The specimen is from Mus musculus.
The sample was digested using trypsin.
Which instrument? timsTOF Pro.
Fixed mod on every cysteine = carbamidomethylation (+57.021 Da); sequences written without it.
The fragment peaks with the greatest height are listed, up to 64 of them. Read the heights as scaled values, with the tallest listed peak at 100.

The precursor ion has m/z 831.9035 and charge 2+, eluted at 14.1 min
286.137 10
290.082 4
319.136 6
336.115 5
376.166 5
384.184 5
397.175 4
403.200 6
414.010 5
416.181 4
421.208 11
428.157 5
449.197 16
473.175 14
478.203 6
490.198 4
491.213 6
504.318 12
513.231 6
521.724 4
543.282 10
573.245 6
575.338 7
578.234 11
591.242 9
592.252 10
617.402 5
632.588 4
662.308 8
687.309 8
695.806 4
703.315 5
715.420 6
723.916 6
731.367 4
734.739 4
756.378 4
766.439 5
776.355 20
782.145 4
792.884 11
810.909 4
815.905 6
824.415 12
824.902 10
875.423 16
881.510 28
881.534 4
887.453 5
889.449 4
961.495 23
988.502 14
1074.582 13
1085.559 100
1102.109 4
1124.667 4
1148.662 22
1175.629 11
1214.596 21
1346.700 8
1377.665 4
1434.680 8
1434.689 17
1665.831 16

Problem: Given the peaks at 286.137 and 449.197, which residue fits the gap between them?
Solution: gap=163.060; residue=tyrosine (Y); residue mass=163.063

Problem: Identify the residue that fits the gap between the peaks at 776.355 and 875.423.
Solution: Gap of 99.068 observed, consistent with residue mass 99.068 for valine (V).

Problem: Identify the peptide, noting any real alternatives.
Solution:
1) DLGYEPLVNWEEAK [very strong]

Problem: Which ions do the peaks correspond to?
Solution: 286.137 [b3], 421.208 [a4], 449.197 [b4], 543.282 [y9^2], 662.308 [y5], 776.355 [y6], 875.423 [y7], 887.453 [b8], 988.502 [y8], 1085.559 [y9], 1214.596 [y10], 1377.665 [y11], 1434.689 [y12]

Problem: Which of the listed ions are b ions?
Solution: b3, b4 and b8.

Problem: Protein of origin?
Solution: 3 beta-hydroxysteroid dehydrogenase/Delta 5-->4-isomerase type 1 (Hsd3b1, P24815), residues 337 to 350.

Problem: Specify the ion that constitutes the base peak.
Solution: At m/z 1085.559 the ion is y9, which denotes the last 9 residues (PLVNWEEAK), charge 1+.